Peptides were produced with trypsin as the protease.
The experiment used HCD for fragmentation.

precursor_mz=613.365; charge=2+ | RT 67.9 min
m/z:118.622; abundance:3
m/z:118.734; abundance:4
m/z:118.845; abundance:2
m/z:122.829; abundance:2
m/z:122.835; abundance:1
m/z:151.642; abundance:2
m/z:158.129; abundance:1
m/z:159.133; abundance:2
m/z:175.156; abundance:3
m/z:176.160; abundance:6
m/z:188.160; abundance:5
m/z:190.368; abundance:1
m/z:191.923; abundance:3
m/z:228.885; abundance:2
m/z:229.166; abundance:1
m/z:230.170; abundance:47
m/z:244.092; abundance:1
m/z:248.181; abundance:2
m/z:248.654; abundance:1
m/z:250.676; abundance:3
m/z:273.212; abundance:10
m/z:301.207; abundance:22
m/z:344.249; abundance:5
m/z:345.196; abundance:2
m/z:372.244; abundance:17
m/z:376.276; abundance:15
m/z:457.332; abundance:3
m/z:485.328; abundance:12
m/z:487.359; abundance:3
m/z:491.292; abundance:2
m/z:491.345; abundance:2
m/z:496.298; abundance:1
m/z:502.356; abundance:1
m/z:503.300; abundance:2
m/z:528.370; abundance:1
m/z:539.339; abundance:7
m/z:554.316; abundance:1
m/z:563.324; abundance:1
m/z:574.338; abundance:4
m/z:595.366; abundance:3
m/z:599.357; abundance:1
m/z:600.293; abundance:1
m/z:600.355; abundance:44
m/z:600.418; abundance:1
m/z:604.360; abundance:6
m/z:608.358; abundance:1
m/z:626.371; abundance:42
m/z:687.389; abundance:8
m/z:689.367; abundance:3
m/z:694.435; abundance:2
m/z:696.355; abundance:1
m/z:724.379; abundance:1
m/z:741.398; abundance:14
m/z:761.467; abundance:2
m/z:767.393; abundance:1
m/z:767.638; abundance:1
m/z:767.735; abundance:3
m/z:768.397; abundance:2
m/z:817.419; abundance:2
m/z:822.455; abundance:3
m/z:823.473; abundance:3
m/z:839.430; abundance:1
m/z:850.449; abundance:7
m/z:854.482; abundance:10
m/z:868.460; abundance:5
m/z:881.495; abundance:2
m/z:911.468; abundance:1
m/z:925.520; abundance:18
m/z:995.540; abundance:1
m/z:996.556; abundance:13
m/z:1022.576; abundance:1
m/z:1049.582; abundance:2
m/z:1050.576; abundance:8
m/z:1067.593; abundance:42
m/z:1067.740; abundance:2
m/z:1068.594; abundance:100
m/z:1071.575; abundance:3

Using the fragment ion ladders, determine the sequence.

Precursor m/z = 613.365, charge = 2+, neutral mass = 1224.715 Da.

Reading from the C-terminal end, the y series starts at water plus a proton (19.018):
y1 376.276: +357.258 = K(+229.16)
y2 539.339: +163.063 = Y
y3 626.371: +87.032 = S
y4 741.398: +115.027 = D
y5 854.482: +113.084 = L/I
y6 925.520: +71.038 = A
MH+ minus the last y ion: 300.20 = A with the terminal +229.16

b-ion series, N-terminus onward, starting at 1.007 (a proton):
b1 301.207: +300.200 = A with the terminal +229.16
b2 372.244: +71.037 = A
b3 485.328: +113.084 = L/I
b4 600.355: +115.027 = D
b5 687.389: +87.034 = S
b6 850.449: +163.060 = Y
Delta mass, final b ion to full peptide (MH+ minus water): 357.26 = K(+229.16)

The match is (tmt)-AALDSYK(tmt) (calculated mass 1224.712 Da). Telling L from I takes more than these masses.

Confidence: 99%
Assignments: 230.170 (intact tag); 273.212 (a1); 301.207 (b1); 344.249 (a2); 372.244 (b2); 376.276 (y1); 457.332 (a3); 485.328 (b3); 539.339 (y2); 600.355 (b4); 604.360 (prec-H2O^2); 608.358 (y3-H2O); 626.371 (y3); 687.389 (b5); 724.379 (y4-NH3); 741.398 (y4); 822.455 (a6); 850.449 (b6); 854.482 (y5); 925.520 (y6)